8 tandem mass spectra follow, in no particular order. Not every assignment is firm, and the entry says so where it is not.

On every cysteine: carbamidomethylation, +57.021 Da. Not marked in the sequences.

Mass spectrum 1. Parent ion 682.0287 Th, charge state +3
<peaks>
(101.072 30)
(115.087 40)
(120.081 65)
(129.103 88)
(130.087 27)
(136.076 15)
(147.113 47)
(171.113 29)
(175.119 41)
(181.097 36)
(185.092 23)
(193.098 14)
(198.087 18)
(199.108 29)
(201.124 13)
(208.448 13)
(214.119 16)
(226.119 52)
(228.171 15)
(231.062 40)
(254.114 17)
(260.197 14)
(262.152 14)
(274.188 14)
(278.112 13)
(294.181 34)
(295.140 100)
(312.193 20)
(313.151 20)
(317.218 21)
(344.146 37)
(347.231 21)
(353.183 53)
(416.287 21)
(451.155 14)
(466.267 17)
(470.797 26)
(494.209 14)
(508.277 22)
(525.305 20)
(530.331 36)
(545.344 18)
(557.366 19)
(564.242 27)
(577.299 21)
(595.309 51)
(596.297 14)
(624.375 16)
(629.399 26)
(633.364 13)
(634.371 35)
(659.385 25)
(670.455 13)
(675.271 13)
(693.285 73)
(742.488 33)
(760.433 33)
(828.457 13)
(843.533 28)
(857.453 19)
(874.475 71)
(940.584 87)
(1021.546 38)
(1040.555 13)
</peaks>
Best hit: SPS[Phospho]VLEPQSVPTLVNVGLK, favoured, 65% / S[Phospho]PSVLEPQSVPTLVNVGLK, outside chance, 30%
Localization is not certain.
Ions assigned, assuming the first: 147.113 [y1], 260.197 [y2], 317.218 [y3], 416.287 [y4], 530.331 [y5], 629.399 [y6], 742.488 [y7], 843.533 [y8], 940.584 [y9], 470.797 [y9 2+], 185.092 [b2], 451.155 [b4], 564.242 [b5], 693.285 [b6], 129.103 [y1-H2O], 130.087 [y1-NH3], 254.114 [b3-H3PO4], 353.183 [b4-H3PO4], 466.267 [b5-H3PO4], 595.309 [b6-H3PO4], 675.271 [b6-H2O], 294.181 [int(PTL-H2O)], 295.140 [int(PQS-H2O)], 312.193 [int(PTL)], 313.151 [int(PQS)], 525.305 [int(PTLVN)], 624.375 [int(PTLVNV)], 101.072 [Imm-Q]

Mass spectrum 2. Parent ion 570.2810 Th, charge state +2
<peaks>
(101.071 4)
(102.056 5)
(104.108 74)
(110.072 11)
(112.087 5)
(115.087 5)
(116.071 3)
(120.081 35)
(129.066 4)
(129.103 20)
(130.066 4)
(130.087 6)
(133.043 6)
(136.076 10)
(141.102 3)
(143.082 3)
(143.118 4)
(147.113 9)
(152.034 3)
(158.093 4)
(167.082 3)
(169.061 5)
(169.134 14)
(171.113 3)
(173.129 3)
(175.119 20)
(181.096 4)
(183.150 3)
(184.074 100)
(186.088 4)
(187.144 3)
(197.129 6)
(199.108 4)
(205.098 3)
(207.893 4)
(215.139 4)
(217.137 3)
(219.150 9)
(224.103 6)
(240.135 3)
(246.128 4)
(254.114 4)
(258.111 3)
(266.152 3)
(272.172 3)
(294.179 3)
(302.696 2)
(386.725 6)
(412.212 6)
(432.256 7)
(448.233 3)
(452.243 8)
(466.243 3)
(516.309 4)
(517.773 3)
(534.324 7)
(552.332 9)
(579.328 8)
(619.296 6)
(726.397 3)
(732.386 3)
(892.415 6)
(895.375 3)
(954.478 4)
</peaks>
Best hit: GQNNFFGTVR, secure, 99%
Molecular formula: C50H74N16O15 | Monoisotopic mass: 1138.5520 Da | Mass error: -4.0 ppm | Explained intensity: 20% | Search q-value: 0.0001
Ions assigned: 175.119 [y1], 432.256 [y4], 579.328 [y5], 726.397 [y6], 954.478 [y8], 186.088 [b2], 412.212 [y7-NH3 2+], 169.061 [b2-NH3], 158.093 [a2], 101.071 [Imm-Q], 112.087 [Imm-R-NH3], 120.081 [Imm-F]

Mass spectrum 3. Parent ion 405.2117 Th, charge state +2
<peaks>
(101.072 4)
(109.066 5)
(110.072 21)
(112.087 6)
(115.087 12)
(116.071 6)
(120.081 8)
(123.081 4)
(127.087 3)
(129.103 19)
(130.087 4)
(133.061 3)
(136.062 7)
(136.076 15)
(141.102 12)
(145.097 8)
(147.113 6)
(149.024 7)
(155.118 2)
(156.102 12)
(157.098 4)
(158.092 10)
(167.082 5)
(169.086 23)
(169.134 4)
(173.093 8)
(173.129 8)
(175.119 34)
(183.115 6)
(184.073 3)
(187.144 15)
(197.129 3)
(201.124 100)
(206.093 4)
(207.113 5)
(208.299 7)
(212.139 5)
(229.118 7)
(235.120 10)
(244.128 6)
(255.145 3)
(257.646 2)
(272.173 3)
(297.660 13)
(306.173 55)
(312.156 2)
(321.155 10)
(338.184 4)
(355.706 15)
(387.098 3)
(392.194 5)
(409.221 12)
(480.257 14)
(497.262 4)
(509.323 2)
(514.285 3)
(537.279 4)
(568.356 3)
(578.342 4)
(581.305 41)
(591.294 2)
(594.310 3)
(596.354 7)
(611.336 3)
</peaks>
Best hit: DITAAYR, secure, 99%
Molecular formula: C35H56N10O12 | Monoisotopic mass: 808.4079 Da | Mass error: +1.1 ppm | Explained intensity: 41% | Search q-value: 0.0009
Ions assigned: 175.119 [y1], 338.184 [y2], 409.221 [y3], 480.257 [y4], 581.305 [y5], 229.118 [b2], 158.092 [y1-NH3], 321.155 [y2-NH3], 392.194 [y3-NH3], 312.156 [b3-H2O], 201.124 [a2], 244.128 [int(TAA)], 112.087 [Imm-R-NH3], 136.076 [Imm-Y]

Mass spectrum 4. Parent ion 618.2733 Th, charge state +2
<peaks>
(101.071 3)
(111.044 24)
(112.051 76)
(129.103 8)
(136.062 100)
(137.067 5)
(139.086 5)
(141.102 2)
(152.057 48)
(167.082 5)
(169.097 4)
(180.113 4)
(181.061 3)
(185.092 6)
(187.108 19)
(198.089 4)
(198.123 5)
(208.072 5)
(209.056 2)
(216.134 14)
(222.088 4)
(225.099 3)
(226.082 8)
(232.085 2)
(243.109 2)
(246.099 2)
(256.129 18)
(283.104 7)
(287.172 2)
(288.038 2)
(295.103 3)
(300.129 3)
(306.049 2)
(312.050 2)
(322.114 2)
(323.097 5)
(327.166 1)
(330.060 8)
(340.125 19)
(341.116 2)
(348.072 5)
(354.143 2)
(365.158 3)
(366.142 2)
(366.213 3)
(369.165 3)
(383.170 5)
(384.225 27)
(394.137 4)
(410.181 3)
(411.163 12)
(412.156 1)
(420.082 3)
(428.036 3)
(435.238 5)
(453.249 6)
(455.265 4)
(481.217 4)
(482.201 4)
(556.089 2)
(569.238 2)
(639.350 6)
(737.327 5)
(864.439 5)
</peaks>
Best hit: QNGGAAPASKS[Phospho]PA, probable, 90% / QNGGAAPAS[Phospho]KSPA, outside chance, 5%
Localization is not certain.
Molecular formula: C47H79N16O21P | Monoisotopic mass: 1234.5343 Da | Mass error: -1.8 ppm | Explained intensity: 29% | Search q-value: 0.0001
Ions assigned, assuming the first: 187.108 [y2], 482.201 [y4], 569.238 [y5], 737.327 [y7], 369.165 [y7 2+], 243.109 [b2], 300.129 [b3], 169.097 [y2-H2O], 256.129 [y3-H3PO4], 384.225 [y4-H3PO4], 639.350 [y7-H3PO4], 225.099 [b2-H2O], 226.082 [b2-NH3], 283.104 [b3-NH3], 340.125 [b4-NH3], 410.181 [b5-H2O], 411.163 [b5-NH3], 481.217 [b6-H2O], 864.439 [b10-H2O], 101.071 [a1], 287.172 [int(ASK)], 327.166 [int(APAS)]

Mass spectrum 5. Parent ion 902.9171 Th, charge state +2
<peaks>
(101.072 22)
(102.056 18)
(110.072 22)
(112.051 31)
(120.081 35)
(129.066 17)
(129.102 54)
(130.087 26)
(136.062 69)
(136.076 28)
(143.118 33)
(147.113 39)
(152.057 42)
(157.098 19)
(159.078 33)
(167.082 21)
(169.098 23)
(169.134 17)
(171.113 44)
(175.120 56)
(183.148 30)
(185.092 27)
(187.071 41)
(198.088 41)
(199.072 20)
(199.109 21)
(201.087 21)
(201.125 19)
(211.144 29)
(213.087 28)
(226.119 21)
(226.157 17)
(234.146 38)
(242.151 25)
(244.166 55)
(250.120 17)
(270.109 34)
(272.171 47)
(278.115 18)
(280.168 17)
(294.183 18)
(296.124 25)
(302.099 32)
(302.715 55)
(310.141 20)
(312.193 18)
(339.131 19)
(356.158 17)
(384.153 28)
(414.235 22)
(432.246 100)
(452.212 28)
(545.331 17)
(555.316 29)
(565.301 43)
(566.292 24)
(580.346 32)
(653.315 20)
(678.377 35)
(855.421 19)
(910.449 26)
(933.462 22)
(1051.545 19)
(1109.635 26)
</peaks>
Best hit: ESPLT[Phospho]TSVGSLSSTSGSK, outside chance, 25% / ES[Phospho]PLTTSVGSLSSTSGSK, outside chance, 20% / ESPLTT[Phospho]SVGSLSSTSGSK, outside chance, 10% / ESPLTTS[Phospho]VGSLSSTSGSK, outside chance, 5% / something else, uncertain, 40%
Localization is not certain.
Ions assigned, assuming the first: 147.113 [y1], 234.146 [y2], 653.315 [y7], 910.449 [y10], 129.102 [y1-H2O], 130.087 [y1-NH3], 199.072 [b2-H2O], 296.124 [b3-H2O], 102.056 [a1]

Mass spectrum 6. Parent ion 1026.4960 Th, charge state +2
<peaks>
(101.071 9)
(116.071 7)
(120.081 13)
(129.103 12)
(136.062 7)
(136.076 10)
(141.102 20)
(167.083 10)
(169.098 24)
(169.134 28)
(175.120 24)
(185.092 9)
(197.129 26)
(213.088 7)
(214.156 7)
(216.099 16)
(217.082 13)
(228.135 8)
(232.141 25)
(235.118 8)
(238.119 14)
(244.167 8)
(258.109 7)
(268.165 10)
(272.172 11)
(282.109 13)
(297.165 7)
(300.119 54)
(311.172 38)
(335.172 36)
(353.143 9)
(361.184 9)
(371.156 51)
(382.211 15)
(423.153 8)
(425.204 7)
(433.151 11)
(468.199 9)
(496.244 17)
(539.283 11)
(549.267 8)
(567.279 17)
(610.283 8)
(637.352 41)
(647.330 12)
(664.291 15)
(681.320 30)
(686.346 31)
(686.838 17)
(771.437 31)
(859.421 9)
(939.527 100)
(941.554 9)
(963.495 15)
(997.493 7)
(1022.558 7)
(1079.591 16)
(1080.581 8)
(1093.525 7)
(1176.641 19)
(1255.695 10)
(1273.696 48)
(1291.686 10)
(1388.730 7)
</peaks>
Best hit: APSDPVNPPGT[Phospho]PAPSLLEGR, secure, 99%
Molecular formula: C86H139N24O32P | Monoisotopic mass: 2050.9725 Da | Mass error: +2.4 ppm | Explained intensity: 70% | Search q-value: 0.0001
Ions assigned: 175.120 [y1], 232.141 [y2], 361.184 [y3], 771.437 [y7], 939.527 [y9], 686.346 [y13 2+], 169.098 [b2], 371.156 [b4], 567.279 [b6], 681.320 [b7], 1022.558 [y10-H3PO4], 1079.591 [y11-H3PO4], 1176.641 [y12-H3PO4], 1273.696 [y13-H3PO4], 637.352 [y13-H3PO4 2+], 238.119 [b3-H2O], 353.143 [b4-H2O], 549.267 [b6-H2O], 664.291 [b7-NH3], 141.102 [a2], 228.135 [a3], 539.283 [a6], 167.083 [int(PS-H2O)], 169.134 [int(PV-CO)], 185.092 [int(PS)], 197.129 [int(PV)], 213.088 [int(DP)], 282.109 [int(PSD-H2O)], 300.119 [int(PSD)], 311.172 [int(PVN)], 433.151 [int(PPGT[Phospho])], 496.244 [int(PSDPV)], 610.283 [int(PSDPVN)]

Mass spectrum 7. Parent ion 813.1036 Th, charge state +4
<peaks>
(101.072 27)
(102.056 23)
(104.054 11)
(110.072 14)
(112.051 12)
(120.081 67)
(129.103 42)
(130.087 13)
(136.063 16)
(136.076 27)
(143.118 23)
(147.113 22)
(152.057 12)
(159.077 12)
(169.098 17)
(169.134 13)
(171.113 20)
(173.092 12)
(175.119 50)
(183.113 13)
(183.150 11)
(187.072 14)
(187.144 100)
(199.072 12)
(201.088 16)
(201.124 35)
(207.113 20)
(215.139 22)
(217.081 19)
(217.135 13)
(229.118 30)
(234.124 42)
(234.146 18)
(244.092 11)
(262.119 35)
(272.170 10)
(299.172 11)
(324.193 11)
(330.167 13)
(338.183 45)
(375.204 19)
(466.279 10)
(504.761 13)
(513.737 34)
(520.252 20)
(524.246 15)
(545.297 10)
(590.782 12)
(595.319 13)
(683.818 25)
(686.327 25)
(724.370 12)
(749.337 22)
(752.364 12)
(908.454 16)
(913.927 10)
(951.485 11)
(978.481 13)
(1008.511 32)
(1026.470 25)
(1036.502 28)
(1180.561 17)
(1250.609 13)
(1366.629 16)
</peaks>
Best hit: SFREPS[Phospho]PGGEVAESELMGEGDGGGLEEYKR, probable, 90%
Molecular formula: C133H206N37O54PS | Monoisotopic mass: 3248.3969 Da | Mass error: -3.6 ppm | Explained intensity: 38% | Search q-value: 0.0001
Ions assigned: 175.119 [y1], 466.279 [y3], 595.319 [y4], 724.370 [y5], 951.485 [y8], 1008.511 [y9], 504.761 [y9 2+], 1180.561 [y11], 590.782 [y11 2+], 1366.629 [y13], 683.818 [y13 2+], 749.337 [y14 2+], 913.927 [y17 2+], 520.252 [b4], 686.327 [b6-H3PO4], 1026.470 [b10-H3PO4], 513.737 [b10-H3PO4 2+], 207.113 [a2], 244.092 [int(GGE)], 330.167 [int(SEL)], 102.056 [Imm-E], 104.054 [Imm-M], 120.081 [Imm-F], 136.076 [Imm-Y]

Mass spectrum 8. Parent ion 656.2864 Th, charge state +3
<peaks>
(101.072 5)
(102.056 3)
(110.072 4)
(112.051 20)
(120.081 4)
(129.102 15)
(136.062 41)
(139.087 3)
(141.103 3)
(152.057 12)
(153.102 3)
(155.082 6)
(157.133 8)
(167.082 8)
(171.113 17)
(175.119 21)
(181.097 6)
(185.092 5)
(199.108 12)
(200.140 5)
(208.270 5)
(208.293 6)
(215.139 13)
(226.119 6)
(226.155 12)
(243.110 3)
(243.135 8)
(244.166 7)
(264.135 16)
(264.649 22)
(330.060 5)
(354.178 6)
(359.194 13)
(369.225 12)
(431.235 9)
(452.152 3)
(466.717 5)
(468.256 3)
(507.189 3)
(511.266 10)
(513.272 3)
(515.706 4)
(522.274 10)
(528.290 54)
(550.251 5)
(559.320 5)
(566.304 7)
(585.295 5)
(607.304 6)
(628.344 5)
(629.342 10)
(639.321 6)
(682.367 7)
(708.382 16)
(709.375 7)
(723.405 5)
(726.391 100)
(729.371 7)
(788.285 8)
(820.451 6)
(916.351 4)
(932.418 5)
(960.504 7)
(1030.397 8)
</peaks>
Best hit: IES[Phospho]THS[Phospho]AQNLPTPGAQR, uncertain, 55% / IEST[Phospho]HS[Phospho]AQNLPTPGAQR, outside chance, 25% / IES[Phospho]T[Phospho]HSAQNLPTPGAQR, outside chance, 15%
Localization is not certain.
Ions assigned, assuming the first: 175.119 [y1], 431.235 [y4], 528.290 [y5], 264.649 [y5 2+], 629.342 [y6], 726.391 [y7], 243.135 [b2], 511.266 [y5-NH3], 708.382 [y7-H2O], 468.256 [y9-H2O 2+], 916.351 [b8-H3PO4], 1030.397 [b9-H3PO4], 515.706 [b9-H3PO4 2+], 215.139 [a2], 155.082 [int(PG)], 171.113 [int(PT-CO)], 181.097 [int(PT-H2O)], 199.108 [int(PT)], 226.119 [int(PGA)], 243.110 [int(QN)], 354.178 [int(PGAQ)], 101.072 [Imm-Q], 102.056 [Imm-E], 110.072 [Imm-H]

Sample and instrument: The sample was sourced from Neurospora crassa. The digest was prepared with trypsin. Analysis was carried out on Q Exactive.